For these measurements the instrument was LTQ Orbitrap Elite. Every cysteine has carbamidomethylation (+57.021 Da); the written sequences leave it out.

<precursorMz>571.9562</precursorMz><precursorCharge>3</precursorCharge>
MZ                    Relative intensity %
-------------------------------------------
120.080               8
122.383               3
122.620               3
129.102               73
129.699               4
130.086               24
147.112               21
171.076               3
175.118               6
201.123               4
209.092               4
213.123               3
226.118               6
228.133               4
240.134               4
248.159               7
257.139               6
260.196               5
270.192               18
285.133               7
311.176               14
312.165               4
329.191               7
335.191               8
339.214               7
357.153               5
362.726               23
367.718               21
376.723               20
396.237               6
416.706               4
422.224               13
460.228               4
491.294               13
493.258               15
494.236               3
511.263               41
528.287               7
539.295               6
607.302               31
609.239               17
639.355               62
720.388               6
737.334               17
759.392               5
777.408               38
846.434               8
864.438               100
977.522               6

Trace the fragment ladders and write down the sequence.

Neutral precursor mass: 1712.847 Da, from m/z 571.9562 at charge 3+.

Series: y; read from: C-terminus; start: water plus a proton (19.018):
y1 147.112: +128.094 = K
y2 248.159: +101.047 = T
y3 335.191: +87.032 = S
y4 422.224: +87.033 = S
y5 493.258: +71.034 = A
y6 607.302: +114.044 = N
y7 720.388: +113.086 = L/I
y8 777.408: +57.020 = G
y9 864.438: +87.030 = S
y10 977.522: +113.084 = L/I
Interval from the last y ion to the full peptide (MH+): 736.33 = a gap, left open

b ladder as read from the N-terminus, with a proton (1.007) as the base:
b2 270.192: +269.185 = maybe L/I + R; order not shown
b? 609.239: +339.047 = a gap, left open
b? 737.334: +128.095 = K

Result: (269.185 Da)(339.047 Da)KLSGLNASSTK, incomplete where a mass is shown. Mass does not tell L from I, so L stands for either.

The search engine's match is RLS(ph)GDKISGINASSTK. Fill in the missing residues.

- RL: calculated 269.185, observed 269.185
- S(ph)GD: calculated 339.047, observed 339.047
Its calculated mass is 1712.846 Da, and the precursor gives 1712.847.

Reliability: 0.99
Identified fragments: 147.112 (y1), 248.159 (y2), 335.191 (y3), 422.224 (y4), 493.258 (y5), 607.302 (y6), 720.388 (y7), 777.408 (y8), 864.438 (y9), 977.522 (y10), 270.192 (b2), 609.239 (b5), 737.334 (b6), 129.102 (y1-H2O), 130.086 (y1-NH3), 759.392 (y8-H2O), 846.434 (y9-H2O), 339.214 (b3-H3PO4), 396.237 (b4-H3PO4), 511.263 (b5-H3PO4), 376.723 (b7-H3PO4++), 416.706 (b7-H2O++), 460.228 (b8-H2O++), 539.295 (parent-H3PO4+++), 201.123 (int IS), 228.133 (int IN)